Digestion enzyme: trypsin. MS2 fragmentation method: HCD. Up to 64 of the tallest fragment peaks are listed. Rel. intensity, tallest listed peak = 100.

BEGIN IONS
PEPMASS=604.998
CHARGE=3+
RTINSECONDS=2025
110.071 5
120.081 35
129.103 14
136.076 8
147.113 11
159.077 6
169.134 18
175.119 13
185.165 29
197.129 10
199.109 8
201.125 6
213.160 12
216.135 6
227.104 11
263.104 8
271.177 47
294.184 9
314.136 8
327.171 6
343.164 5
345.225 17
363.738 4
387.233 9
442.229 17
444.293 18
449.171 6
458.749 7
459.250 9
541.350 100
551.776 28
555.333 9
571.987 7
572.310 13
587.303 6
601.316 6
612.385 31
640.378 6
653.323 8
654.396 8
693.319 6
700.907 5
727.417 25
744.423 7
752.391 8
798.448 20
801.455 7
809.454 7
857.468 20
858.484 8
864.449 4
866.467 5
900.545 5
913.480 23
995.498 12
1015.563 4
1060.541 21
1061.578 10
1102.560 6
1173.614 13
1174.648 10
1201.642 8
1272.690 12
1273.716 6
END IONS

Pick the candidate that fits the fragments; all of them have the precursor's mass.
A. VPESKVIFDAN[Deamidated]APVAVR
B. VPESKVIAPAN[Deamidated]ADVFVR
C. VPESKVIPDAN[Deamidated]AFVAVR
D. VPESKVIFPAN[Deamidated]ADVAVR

The answer is A, VPESKVIFDAN[Deamidated]APVAVR.

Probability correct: 99%
Marked peaks: 541.350 (y5+); 271.177 (y5++); 120.081 (imm. F); 612.385 (y6+); 185.165 (internal VI-CO); 727.417 (y7+); 913.480 (y9+); 1060.541 (y10+); 798.448 (y8+); 857.468 (y16++); 444.293 (y4+); 169.134 (a2+); 345.225 (y3+); 442.229 (internal PESK); 175.119 (y1+); 1173.614 (y11+); 1272.690 (y12+); 213.160 (internal VI); 227.104 (internal PE); 197.129 (b2+); 263.104 (internal FD); 199.109 (internal PE-CO); 314.136 (internal PES); 744.423 (y14++); 601.316 (b11++); 640.378 (b6+); 449.171 (internal FDAN[Deamidated]); 216.135 (internal SK); 700.907 (y13++); 1015.563 (b9+)